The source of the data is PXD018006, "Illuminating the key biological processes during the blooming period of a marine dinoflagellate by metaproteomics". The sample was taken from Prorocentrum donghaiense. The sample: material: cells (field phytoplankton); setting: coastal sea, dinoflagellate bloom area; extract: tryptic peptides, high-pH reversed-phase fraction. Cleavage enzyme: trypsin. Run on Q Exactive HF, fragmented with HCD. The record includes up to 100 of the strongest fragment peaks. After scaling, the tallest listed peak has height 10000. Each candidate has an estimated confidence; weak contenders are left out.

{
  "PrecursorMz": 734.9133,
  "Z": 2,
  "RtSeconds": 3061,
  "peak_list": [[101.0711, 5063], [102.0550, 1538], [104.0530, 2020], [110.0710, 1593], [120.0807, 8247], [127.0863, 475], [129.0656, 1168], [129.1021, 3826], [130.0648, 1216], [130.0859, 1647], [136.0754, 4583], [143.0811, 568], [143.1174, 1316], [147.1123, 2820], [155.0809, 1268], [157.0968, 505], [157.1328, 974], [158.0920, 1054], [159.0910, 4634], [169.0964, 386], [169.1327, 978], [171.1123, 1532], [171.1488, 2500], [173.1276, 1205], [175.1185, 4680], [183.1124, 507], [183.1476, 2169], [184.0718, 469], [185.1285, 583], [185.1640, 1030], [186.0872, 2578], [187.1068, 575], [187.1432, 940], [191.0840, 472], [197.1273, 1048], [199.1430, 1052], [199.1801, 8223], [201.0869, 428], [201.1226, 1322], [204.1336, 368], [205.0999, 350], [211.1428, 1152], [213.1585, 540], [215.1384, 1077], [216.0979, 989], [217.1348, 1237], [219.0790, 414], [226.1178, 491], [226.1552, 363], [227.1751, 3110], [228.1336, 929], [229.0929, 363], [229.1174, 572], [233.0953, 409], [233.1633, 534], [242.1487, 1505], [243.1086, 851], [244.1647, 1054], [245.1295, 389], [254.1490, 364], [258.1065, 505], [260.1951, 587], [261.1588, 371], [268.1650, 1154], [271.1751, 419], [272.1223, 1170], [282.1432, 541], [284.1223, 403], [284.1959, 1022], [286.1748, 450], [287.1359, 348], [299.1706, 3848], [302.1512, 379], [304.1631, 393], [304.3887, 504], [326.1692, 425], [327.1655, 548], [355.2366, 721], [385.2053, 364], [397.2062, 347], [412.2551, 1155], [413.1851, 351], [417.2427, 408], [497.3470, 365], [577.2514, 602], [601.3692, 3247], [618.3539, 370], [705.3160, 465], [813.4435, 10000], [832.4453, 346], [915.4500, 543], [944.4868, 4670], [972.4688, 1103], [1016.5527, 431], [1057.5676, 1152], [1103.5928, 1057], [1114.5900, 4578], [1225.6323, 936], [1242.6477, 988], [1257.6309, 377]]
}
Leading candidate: LLQGLMPDALLER (99%)
Chemical formula: C65H113N17O19S
Explained intensity: 42%
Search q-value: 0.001
Protein: Uncharacterized protein (PCOR1329_LOCUS45849, A0ABN9U790)
Position in protein: 507-519
Interpreted peaks: 175.1185 (y1+ +R); 304.1631 (y2+ +E); 417.2427 (y3+ +L); 601.3692 (y5+ +AL); 813.4435 (y7+ +PD); 944.4868 (y8+ +M); 1057.5676 (y9+ +L); 1114.5900 (y10+ +G); 1242.6477 (y11+ +Q); 227.1751 (b2+ +LL); 355.2366 (b3+ +Q); 412.2551 (b4+ +G); 158.0920 (y1-NH3+); 287.1359 (y2-NH3+); 1225.6323 (y11-NH3+); 199.1801 (a2+); 284.1223 (internal PDA); 299.1706 (internal LQG); 302.1512 (internal GLM); 397.2062 (internal PDAL); 101.0711 (Q immonium); 102.0550 (E immonium); 104.0530 (M immonium)